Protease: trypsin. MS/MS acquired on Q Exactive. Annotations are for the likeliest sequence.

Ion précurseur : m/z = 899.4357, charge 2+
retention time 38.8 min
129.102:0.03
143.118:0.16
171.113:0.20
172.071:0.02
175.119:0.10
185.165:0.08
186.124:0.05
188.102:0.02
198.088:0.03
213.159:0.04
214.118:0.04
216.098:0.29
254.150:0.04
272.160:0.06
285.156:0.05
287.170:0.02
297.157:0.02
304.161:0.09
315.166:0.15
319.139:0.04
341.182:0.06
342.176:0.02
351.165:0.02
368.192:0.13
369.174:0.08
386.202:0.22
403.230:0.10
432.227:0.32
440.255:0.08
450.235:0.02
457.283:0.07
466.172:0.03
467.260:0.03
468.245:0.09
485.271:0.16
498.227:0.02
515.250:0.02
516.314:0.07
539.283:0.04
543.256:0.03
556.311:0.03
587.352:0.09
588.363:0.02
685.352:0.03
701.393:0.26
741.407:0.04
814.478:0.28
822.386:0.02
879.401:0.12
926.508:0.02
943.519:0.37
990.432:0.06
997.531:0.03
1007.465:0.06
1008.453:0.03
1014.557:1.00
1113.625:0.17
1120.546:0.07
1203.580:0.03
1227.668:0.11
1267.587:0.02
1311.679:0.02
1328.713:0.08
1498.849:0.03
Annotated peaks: 432.227 = y4 | 822.386 = y8 | 879.401 = y9 +G | 1007.465 = y10 +Q | 1120.546 = y11 +I | 1267.587 = y12 +M[Oxidation] | 213.159 = b2 +VI | 129.102 = y1-H2O | 543.256 = y5-H2O | 990.432 = y10-NH3 | 1203.580 = y12-CH4SO | 185.165 = a2
Proposed sequence: VIGNFM[Oxidation]IQGGGFEPGMK
Est. probability: 0.85
Other candidates: none close
PTMs: oxidation on M6; Precursor error: -1.2 ppm; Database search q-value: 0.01; Precursor neutral mass: 1796.857 Da